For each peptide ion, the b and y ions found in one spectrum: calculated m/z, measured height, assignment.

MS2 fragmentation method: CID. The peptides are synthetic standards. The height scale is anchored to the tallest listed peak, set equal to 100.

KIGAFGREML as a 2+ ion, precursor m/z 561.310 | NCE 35
242.186 , 5 [b2]
259.160 , 1 [b5^2]
263.142 , 1 [y2]
299.208 , 1 [b3]
303.157 , 1 [y5^2]
365.722 , 1 [b7^2]
370.245 , 3 [b4]
376.692 , 1 [y6^2]
392.185 , 1 [y3]
412.210 , 2 [y7^2]
430.243 , 7 [b8^2]
440.721 , 1 [y8^2]
495.763 , 43 [b9^2]
497.263 , 4 [y9^2]
517.313 , 3 [b5]
548.286 , 2 [y4]
574.335 , 1 [b6]
605.308 , 13 [y5]
730.436 , 1 [b7]
752.376 , 23 [y6]
823.413 , 6 [y7]
859.478 , 2 [b8]
880.435 , 100 [y8]
990.519 , 5 [b9]
993.519 , 48 [y9]

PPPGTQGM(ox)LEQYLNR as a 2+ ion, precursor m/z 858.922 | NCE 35
289.162 , 1 [y2]
292.166 , 1 [b3]
349.187 , 1 [b4]
402.246 , 2 [y3]
450.235 , 1 [b5]
468.251 , 1 [y7^2]
565.309 , 4 [y4]
570.279 , 1 [y9^2]
578.293 , 2 [b6]
634.309 , 1 [y10^2]
635.315 , 1 [b7]
684.832 , 1 [y11^2]
693.368 , 12 [y5]
713.343 , 1 [y12^2]
761.870 , 61 [y13^2]
782.350 , 1 [b8]
810.396 , 100 [y14^2]
822.410 , 7 [y6]
895.434 , 1 [b9]
935.495 , 4 [y7]
1024.477 , 4 [b10]
1082.530 , 2 [y8]
1139.551 , 7 [y9]
1152.535 , 2 [b11]
1267.610 , 2 [y10]
1315.599 , 1 [b12]
1368.658 , 1 [y11]
1425.679 , 1 [y12]
1428.683 , 1 [b13]
1522.732 , 15 [y13]
1542.726 , 1 [b14]
1619.785 , 1 [y14]

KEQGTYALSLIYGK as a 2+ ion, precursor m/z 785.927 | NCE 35
258.145 , 3 [b2]
367.198 , 44 [y3]
386.203 , 19 [b3]
397.245 , 1 [y7^2]
443.225 , 2 [b4]
480.282 , 16 [y4]
514.295 , 13 [y9^2]
544.273 , 8 [b5]
546.290 , 2 [b10^2]
593.329 , 8 [y11^2]
593.366 , 8 [y5]
657.359 , 3 [y12^2]
680.398 , 25 [y6]
684.364 , 2 [b12^2]
707.336 , 8 [b6]
712.875 , 4 [b13^2]
778.373 , 100 [b7]
793.482 , 8 [y7]
864.519 , 18 [y8]
891.457 , 12 [b8]
978.489 , 5 [b9]
1027.582 , 14 [y9]
1091.573 , 10 [b10]
1128.630 , 4 [y10]
1185.651 , 10 [y11]
1204.657 , 14 [b11]
1313.710 , 6 [y12]
1367.721 , 4 [b12]
1424.742 , 2 [b13]
1442.753 , 5 [y13]

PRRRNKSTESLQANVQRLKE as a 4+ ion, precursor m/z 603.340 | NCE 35
182.452 , 1 [y4^3]
195.123 , 1 [y3^2]
205.635 , 1 [b3^2]
225.138 , 1 [y5^3]
254.161 , 2 [b2]
258.161 , 2 [y6^3]
270.172 , 1 [b6^3]
273.174 , 1 [y4^2]
276.155 , 6 [y2]
283.685 , 3 [b4^2]
296.175 , 1 [y7^3]
299.183 , 1 [b7^3]
319.854 , 1 [y8^3]
332.865 , 1 [b8^3]
337.203 , 3 [y5^2]
340.707 , 3 [b5^2]
375.879 , 1 [b9^3]
386.737 , 6 [y6^2]
389.239 , 2 [y3]
400.235 , 1 [y10^3]
404.754 , 5 [b6^2]
404.890 , 5 [b10^3]
410.262 , 3 [b3]
429.246 , 1 [y11^3]
442.585 , 38 [b11^3]
443.759 , 10 [y7^2]
448.270 , 19 [b7^2]
472.260 , 3 [y12^3]
479.277 , 19 [y8^2]
508.950 , 83 [b13^3]
534.953 , 13 [y14^3]
543.307 , 7 [y9^2]
545.341 , 19 [y4]
563.315 , 13 [b9^2]
577.651 , 7 [y15^3]
606.831 , 2 [b10^2]
615.666 , 3 [y16^3]
622.673 , 8 [b16^3]
643.365 , 5 [y11^2]
663.373 , 20 [b11^2]
667.699 , 3 [y17^3]
673.399 , 39 [y5]
674.707 , 55 [b17^3]
680.406 , 7 [b5]
707.886 , 14 [y12^2]
712.402 , 41 [b18^3]
719.733 , 13 [y18^3]
727.403 , 36 [b12^2]
755.100 , 100 [b19^3]
758.410 , 3 [y13^2]
762.921 , 30 [b13^2]
771.767 , 3 [y19^3]
772.468 , 21 [y6]
808.501 , 1 [b6]
819.943 , 45 [b14^2]
865.973 , 4 [y15^2]
869.477 , 11 [b15^2]
886.510 , 20 [y7]
895.533 , 1 [b7]
933.506 , 3 [b16^2]
957.548 , 14 [y8]
996.581 , 1 [b8]
1001.045 , 1 [y17^2]
1011.557 , 1 [b17^2]
1079.096 , 1 [y18^2]
1085.606 , 1 [y9]
1125.624 , 1 [b9]
1285.722 , 1 [y11]
1414.765 , 1 [y12]

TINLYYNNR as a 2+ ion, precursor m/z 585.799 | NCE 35
175.119 , 5 [y1]
215.139 , 12 [b2]
283.638 , 3 [y4^2]
289.162 , 3 [y2]
329.182 , 27 [b3]
365.169 , 1 [y5^2]
403.205 , 17 [y3]
442.266 , 28 [b4]
478.733 , 40 [y7^2]
535.275 , 6 [y8^2]
566.268 , 45 [y4]
605.329 , 7 [b5]
729.331 , 100 [y5]
768.393 , 3 [b6]
842.416 , 16 [y6]
882.436 , 1 [b7]
956.458 , 55 [y7]
996.479 , 5 [b8]

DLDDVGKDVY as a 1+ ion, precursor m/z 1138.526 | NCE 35
344.145 , 1 [b3]
396.177 , 1 [y3]
459.172 , 8 [b4]
524.271 , 5 [y4]
558.241 , 15 [b5]
581.293 , 16 [y5]
615.262 , 8 [b6]
680.361 , 18 [y6]
743.357 , 9 [b7]
795.388 , 13 [y7]
858.384 , 47 [b8]
910.415 , 4 [y8]
957.452 , 100 [b9]
1023.499 , 16 [y9]

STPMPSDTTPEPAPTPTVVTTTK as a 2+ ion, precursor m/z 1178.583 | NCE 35
349.208 , 1 [y3]
417.180 , 1 [b4]
450.256 , 4 [y4]
514.233 , 1 [b5]
549.324 , 4 [y5]
558.319 , 1 [y11^2]
601.265 , 1 [b6]
606.845 , 1 [y12^2]
648.393 , 2 [y6]
671.367 , 1 [y13^2]
716.292 , 2 [b7]
719.893 , 1 [y14^2]
749.440 , 1 [y7]
770.417 , 1 [y15^2]
817.340 , 2 [b8]
846.493 , 14 [y8]
878.454 , 1 [y17^2]
918.387 , 9 [b9]
921.970 , 1 [y18^2]
947.541 , 1 [y9]
1015.440 , 1 [b10]
1044.594 , 25 [y10]
1115.631 , 2 [y11]
1144.483 , 9 [b11]
1212.683 , 43 [y12]
1241.535 , 1 [b12]
1312.573 , 7 [b13]
1341.726 , 3 [y13]
1409.625 , 1 [b14]
1438.779 , 100 [y14]
1510.673 , 5 [b15]
1539.826 , 15 [y15]
1607.726 , 1 [b16]
1640.874 , 12 [y16]
1708.773 , 1 [b17]
1755.901 , 3 [y17]
1807.842 , 3 [b18]
1842.933 , 1 [y18]
1906.910 , 4 [b19]
1939.986 , 10 [y19]

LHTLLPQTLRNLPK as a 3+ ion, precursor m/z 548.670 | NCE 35
179.128 , 1 [y3^2]
233.145 , 1 [b4^2]
244.166 , 1 [y2]
251.150 , 23 [b2]
289.687 , 1 [b5^2]
314.200 , 1 [y5^2]
338.213 , 1 [b6^2]
352.198 , 3 [b3]
357.250 , 1 [y3]
402.242 , 1 [b7^2]
452.766 , 1 [b8^2]
465.282 , 1 [b4]
471.293 , 1 [y4]
485.296 , 1 [y8^2]
509.308 , 1 [b9^2]
533.822 , 7 [y9^2]
578.366 , 1 [b5]
587.359 , 1 [b10^2]
590.364 , 5 [y10^2]
627.394 , 1 [y5]
644.380 , 1 [b11^2]
646.906 , 20 [y11^2]
697.430 , 100 [y12^2]
700.922 , 2 [b12^2]
740.478 , 1 [y6]
749.449 , 2 [b13^2]
765.959 , 1 [y13^2]
803.477 , 1 [b7]
841.525 , 1 [y7]
904.525 , 1 [b8]
969.584 , 1 [y8]
1066.637 , 1 [y9]
1179.721 , 1 [y10]

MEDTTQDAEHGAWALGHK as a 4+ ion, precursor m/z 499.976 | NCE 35
142.589 , 1 [y2^2]
147.113 , 1 [y1]
152.097 , 1 [y4^3]
171.100 , 2 [y3^2]
175.776 , 1 [y5^3]
261.090 , 21 [b2]
263.161 , 3 [y5^2]
280.489 , 4 [y8^3]
284.172 , 3 [y2]
326.175 , 3 [y9^3]
341.193 , 11 [y3]
356.200 , 5 [y6^2]
369.189 , 3 [y10^3]
376.117 , 5 [b3]
392.868 , 9 [y11^3]
420.230 , 6 [y8^2]
431.211 , 8 [y12^3]
454.277 , 14 [y4]
473.897 , 15 [y13^3]
477.165 , 13 [b4]
488.759 , 25 [y9^2]
507.580 , 8 [y14^3]
525.314 , 8 [y5]
541.262 , 15 [y15^3]
553.281 , 14 [y10^2]
578.213 , 6 [b5]
579.604 , 100 [y16^3]
579.722 , 100 [b10^2]
588.799 , 24 [y11^2]
608.233 , 5 [b11^2]
617.597 , 18 [b17^3]
622.619 , 37 [y17^3]
646.313 , 39 [y12^2]
706.271 , 2 [b6]
710.342 , 26 [y13^2]
711.394 , 9 [y6]
736.791 , 3 [b13^2]
760.866 , 27 [y14^2]
772.310 , 8 [b14^2]
782.431 , 1 [y7]
811.390 , 4 [y15^2]
821.298 , 3 [b7]
839.452 , 1 [y8]
857.362 , 1 [b16^2]
868.903 , 1 [y16^2]
892.335 , 1 [b8]
976.511 , 1 [y9]
1286.495 , 1 [b12]